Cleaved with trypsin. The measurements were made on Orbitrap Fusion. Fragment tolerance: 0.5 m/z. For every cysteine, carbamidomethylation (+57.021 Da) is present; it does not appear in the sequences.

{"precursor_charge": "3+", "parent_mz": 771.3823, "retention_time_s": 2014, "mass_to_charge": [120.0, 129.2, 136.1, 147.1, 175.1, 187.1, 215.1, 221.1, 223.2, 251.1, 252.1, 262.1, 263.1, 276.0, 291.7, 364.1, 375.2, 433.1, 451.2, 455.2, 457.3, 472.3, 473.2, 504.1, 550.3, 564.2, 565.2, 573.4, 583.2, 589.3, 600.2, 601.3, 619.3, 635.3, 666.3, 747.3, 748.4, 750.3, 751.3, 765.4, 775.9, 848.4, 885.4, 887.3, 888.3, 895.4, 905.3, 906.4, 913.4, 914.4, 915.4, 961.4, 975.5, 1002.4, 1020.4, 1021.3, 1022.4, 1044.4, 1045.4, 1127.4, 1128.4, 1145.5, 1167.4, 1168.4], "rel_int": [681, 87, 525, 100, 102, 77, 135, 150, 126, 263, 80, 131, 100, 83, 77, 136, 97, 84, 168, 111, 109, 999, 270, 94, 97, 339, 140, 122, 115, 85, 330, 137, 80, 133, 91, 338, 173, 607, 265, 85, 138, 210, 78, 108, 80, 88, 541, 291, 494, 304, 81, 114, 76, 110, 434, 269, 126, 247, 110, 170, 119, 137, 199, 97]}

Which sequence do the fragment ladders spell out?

The uncharged mass of the precursor at m/z 771.3823 (3+) is 2311.125 Da.

The y ions, taken from the C-terminus, build up from water plus a proton (19.018):
y1 175.1: +156.1 = R
y2 262.1: +87.0 = S
y3 375.2: +113.1 = L/I
y4 472.3: +97.1 = P
y5 600.2: +127.9 = K/Q
y6 747.3: +147.1 = F
y7 848.4: +101.1 = T
y8 905.3: +56.9 = G
y9 1020.4: +115.1 = D
y10 1167.4: +147.0 = F
How far from the last y ion to MH+? 1144.7 = a gap, not read here

b series, read from the N-terminus, beginning at a proton (1.007):
b2 251.1: +250.1 = a mass that would fit H + L/I, or S + Y
b4 451.2: +200.1 = a mass that would fit A + E, or L/I + S, or T + V
b5 564.2: +113.0 = L/I
b6 635.3: +71.1 = A
b7 750.3: +115.0 = D
b8 913.4: +163.1 = Y
b9 1044.4: +131.0 = M
b10 1145.5: +101.1 = T

Combined: <gap 250.1><gap 200.1>LADYMTFDGTF(K/Q)PLSR. These steps give only the mass of each gap. L = Leu or Ile.

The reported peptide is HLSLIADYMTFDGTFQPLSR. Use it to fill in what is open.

- HL: calculated 250.143, observed 250.1
- SL: calculated 200.116, observed 200.1
Total: 2311.131 Da calculated, 2311.125 Da from the precursor.

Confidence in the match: very strong, 99%
Peaks accounted for: 120.0: imm. F; 136.1: imm. Y; 175.1: y1; 251.1: b2; 262.1: y2; 291.7: y5-H2O(2+); 375.2: y3; 433.1: b4-H2O; 451.2: b4; 455.2: y4-NH3; 457.3: b8(2+); 472.3: y4; 473.2: y4 isotope; 564.2: b5; 565.2: b5 isotope; 573.4: b10(2+); 583.2: y5-NH3; 600.2: y5; 601.3: y5 isotope; 635.3: b6; 747.3: y6; 748.4: y6 isotope; 750.3: b7; 751.3: b7 isotope; 765.4: p-H2O(3+); 848.4: y7; 885.4: a8; 895.4: b8-H2O; 905.3: y8; 906.4: y8 isotope; 913.4: b8; 914.4: b8 isotope; 1002.4: y9-H2O; 1020.4: y9; 1021.3: y9 isotope; 1044.4: b9; 1045.4: b9 isotope; 1127.4: b10-H2O; 1128.4: b10-H2O isotope; 1145.5: b10; 1167.4: y10; 1168.4: y10 isotope